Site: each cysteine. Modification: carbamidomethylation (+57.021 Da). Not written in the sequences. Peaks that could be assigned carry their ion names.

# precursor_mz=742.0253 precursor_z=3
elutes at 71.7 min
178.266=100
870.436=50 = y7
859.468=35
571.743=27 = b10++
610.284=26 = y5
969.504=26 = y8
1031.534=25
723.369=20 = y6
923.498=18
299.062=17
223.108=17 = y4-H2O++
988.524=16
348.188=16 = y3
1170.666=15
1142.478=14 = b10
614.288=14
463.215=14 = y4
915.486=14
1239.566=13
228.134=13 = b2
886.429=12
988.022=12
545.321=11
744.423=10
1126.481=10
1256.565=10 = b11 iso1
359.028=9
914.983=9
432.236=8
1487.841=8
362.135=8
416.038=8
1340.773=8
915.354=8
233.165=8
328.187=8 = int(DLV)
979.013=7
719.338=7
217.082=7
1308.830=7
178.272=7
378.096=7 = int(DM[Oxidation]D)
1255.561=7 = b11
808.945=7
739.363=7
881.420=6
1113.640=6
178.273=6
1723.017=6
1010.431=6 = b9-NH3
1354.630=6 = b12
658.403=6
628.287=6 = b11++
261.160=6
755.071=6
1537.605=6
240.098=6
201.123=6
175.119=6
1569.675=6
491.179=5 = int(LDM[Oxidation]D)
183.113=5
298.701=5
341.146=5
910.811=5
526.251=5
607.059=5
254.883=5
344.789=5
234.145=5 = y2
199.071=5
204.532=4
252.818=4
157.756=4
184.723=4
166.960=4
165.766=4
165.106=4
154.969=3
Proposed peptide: LNEGHTLDM[Oxidation]DLVFLFDNSK (confidence 98%)
Modifications: oxidation on M9; Precursor error: +1.0 ppm; Bond coverage: 9 of 18; Source protein: Inhibitor of nuclear factor kappa-B kinase subunit beta (IKBKB, O14920); Precursor neutral mass: 2223.054 Da; Order taken from the database: L1-N2, E3-D10, S18-K19

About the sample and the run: The biological source of the sample is Homo sapiens. Recorded for this sample: material: recombinant IKKbeta with IkBalpha peptide. Proteins were digested with trypsin. Mass spectrometer: Orbitrap Fusion Lumos.